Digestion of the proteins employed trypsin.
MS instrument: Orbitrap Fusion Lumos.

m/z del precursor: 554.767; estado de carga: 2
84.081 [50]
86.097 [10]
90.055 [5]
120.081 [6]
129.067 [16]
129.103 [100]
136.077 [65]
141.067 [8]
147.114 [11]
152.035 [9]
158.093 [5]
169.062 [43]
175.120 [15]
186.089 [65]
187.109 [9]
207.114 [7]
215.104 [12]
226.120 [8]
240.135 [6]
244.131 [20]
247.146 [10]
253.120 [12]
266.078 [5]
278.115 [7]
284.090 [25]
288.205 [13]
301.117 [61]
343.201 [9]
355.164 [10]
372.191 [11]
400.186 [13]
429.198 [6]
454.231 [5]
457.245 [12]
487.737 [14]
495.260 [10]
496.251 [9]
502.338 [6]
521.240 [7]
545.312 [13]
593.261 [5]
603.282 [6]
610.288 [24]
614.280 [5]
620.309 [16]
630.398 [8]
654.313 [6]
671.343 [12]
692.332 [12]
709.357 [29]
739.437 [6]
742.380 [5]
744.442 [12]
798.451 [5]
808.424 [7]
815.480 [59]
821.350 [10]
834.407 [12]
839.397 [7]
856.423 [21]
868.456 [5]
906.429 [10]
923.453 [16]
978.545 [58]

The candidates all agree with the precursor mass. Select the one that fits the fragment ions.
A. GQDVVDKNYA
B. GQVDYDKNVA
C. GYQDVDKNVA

A, i.e. GQDVVDKNYA. Match counts for b and y ions: 13 for A, 5 for B and 1 for C.

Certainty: 0.99
Fragment annotation:
136.08  imm. Y
186.09  b2
301.12  b3
84.08  imm. K-NH3
169.06  b2-NH3
709.36  y6
284.09  b3-NH3
610.29  y5
856.42  b8
244.13  int(DK)
923.45  y8
400.19  b4
457.25  int(VDKN)
692.33  y6-NH3
253.12  y2
215.10  int(DV)
372.19  a4
495.26  y4
906.43  y8-NH3
187.11  int(DV-CO)
343.20  int(VDK)
278.12  int(NY)
521.24  int(DKNY)
839.40  b8-NH3
808.42  y7
429.20  int(DVVD)
742.38  b7
158.09  a2
614.28  b6
593.26  y5-NH3
90.06  y1